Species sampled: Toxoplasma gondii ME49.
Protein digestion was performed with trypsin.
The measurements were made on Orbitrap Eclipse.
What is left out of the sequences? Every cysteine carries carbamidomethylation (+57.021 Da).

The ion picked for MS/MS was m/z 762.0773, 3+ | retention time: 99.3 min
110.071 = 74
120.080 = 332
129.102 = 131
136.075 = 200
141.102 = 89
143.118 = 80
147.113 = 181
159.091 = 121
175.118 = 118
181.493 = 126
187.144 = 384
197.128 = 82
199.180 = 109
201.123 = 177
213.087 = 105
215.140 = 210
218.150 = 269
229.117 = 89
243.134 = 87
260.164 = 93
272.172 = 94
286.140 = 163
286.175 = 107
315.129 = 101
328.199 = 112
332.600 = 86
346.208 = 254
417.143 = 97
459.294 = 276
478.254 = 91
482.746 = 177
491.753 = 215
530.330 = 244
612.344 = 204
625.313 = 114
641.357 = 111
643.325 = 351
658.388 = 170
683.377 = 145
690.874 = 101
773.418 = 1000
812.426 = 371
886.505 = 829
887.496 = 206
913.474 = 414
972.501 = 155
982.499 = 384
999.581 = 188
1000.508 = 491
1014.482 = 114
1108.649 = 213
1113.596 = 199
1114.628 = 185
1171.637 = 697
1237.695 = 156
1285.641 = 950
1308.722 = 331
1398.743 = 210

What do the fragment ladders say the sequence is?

The precursor, m/z 762.0773 with charge state 3+, has neutral mass 2283.210 Da.

y series, C-terminal end first, starting from the mass of water plus a proton (19.018):
y1 147.113: +128.095 = K
y2 218.150: +71.037 = A
y3 346.208: +128.058 = Q
y4 459.294: +113.086 = L/I
y5 530.330: +71.036 = A
y6 658.388: +128.058 = Q
y7 773.418: +115.030 = D
y8 886.505: +113.087 = L/I
y9 999.581: +113.076 = L/I
y11 1171.637: +172.056 = tentatively D + G, order unknown
MH+ exceeds the last y ion by 1112.58, corresponding to a gap that this step does not resolve

From the N-terminus, the b series, with one proton (1.007) as its origin:
b? 612.344: +611.337 = a gap that this step does not resolve
b? 683.377: +71.033 = A
b? 812.426: +129.049 = E
b? 913.474: +101.048 = T
b? 1000.508: +87.034 = S
b? 1113.596: +113.088 = L/I
b? 1285.641: +172.045 = tentatively D + G, order unknown
b? 1398.743: +113.102 = L/I

These singly charged ions give only part of the sequence: {611.337}AETSL{172.045}LLDQALQAK. Read L as L or I.

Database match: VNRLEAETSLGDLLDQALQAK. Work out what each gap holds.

- VNRLE: calculated 611.339, observed 611.337
- GD: calculated 172.048, observed 172.045
Calculated mass 2283.207 Da; observed 2283.210 Da.

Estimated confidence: high
Ions assigned: {"129.102": "y1-18", "147.113": "y1", "201.123": "y2-17", "215.140": "LE-28 internal", "218.150": "y2", "229.117": "DL internal", "243.134": "LE internal", "286.140": "LGD internal", "315.129": "DQA internal", "328.199": "y3-18", "346.208": "y3", "459.294": "y4", "491.753": "b9-18^2", "530.330": "y5", "612.344": "b5", "641.357": "y6-17", "643.325": "b12^2", "658.388": "y6", "683.377": "b6", "773.418": "y7", "812.426": "b7", "886.505": "y8", "913.474": "b8", "982.499": "b9-18", "999.581": "y9", "1000.508": "b9", "1113.596": "b10", "1114.628": "y10", "1171.637": "y11", "1285.641": "b12", "1398.743": "b13"}